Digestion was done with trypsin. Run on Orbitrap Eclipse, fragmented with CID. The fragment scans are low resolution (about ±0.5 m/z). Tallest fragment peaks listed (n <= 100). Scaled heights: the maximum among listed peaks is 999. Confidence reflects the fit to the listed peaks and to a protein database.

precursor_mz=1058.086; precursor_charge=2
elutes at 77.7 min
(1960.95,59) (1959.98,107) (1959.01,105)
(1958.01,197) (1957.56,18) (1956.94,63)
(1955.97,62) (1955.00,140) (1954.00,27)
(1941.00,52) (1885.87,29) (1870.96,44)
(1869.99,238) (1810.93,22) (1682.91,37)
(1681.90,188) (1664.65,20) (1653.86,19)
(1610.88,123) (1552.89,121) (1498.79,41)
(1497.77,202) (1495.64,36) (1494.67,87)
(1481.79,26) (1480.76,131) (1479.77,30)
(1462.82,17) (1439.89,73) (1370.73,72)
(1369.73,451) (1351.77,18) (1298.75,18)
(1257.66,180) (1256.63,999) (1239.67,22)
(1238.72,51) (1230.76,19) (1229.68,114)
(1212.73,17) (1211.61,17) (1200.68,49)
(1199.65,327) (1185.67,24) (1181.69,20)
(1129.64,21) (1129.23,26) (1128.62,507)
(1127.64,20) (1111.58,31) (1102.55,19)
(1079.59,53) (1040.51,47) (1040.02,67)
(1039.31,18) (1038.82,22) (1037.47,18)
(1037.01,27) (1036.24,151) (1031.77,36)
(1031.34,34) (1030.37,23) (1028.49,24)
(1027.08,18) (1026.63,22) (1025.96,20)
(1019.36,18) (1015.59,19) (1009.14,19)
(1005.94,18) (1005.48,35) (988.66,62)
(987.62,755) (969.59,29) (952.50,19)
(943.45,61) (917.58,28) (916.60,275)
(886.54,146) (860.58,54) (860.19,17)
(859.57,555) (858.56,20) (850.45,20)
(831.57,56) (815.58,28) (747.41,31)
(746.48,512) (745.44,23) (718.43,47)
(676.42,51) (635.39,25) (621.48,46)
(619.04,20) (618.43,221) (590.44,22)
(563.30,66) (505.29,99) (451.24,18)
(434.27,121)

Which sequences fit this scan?
(tmtpro)-EALQIGPDTPIITTDAR, almost certain, 99%

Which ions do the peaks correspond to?
434.27 b1+ | 505.29 b2+ | 563.30 y5+ | 590.44 a3+ | 618.43 b3+ | 676.42 y6+ | 718.43 a4+ | 746.48 b4+ | 747.41 b4+ M+1 | 831.57 a5+ | 859.57 b5+ | 886.54 y8+ | 916.60 b6+ | 917.58 b6+ M+1 | 969.59 y9-H2O+ | 987.62 y9+ | 988.66 y9+ M+1 | 1111.58 b8-NH3+ | 1128.62 b8+ | 1199.65 y11+ | 1200.68 y11+ M+1 | 1229.68 b9+ | 1230.76 b9+ M+1 | 1238.72 y12-H2O+ | 1256.63 y12+ | 1257.66 y12+ M+1 | 1351.77 y13-H2O+ | 1369.73 y13+ | 1370.73 y13+ M+1 | 1439.89 b11+ | 1479.77 y14-H2O+ | 1480.76 y14-NH3+ | 1481.79 y14-NH3+ M+1 | 1497.77 y14+ | 1498.79 y14+ M+1 | 1552.89 b12+ | 1610.88 y15+ | 1681.90 y16+ | 1682.91 y16+ M+1 | 1869.99 b15+ | 1870.96 b15+ M+1 | 1941.00 b16+

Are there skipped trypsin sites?
The peptide contains none.